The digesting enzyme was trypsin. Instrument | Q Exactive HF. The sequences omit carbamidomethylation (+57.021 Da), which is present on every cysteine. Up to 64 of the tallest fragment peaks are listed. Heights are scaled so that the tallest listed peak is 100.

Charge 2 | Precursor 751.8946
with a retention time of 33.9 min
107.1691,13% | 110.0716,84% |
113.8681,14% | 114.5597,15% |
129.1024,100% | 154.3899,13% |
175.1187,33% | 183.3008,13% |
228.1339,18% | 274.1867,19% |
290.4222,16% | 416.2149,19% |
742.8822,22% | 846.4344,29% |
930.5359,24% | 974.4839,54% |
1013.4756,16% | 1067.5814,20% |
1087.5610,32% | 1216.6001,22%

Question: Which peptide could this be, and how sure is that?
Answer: ASKELQSVEQEVR (almost certain)

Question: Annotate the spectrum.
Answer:
  974.4839 y8
  175.1187 y1
  1087.5610 y9
  846.4344 y7
  1216.6001 y10
  742.8822 precursor-H2O 2+
  416.2149 b4
  274.1867 y2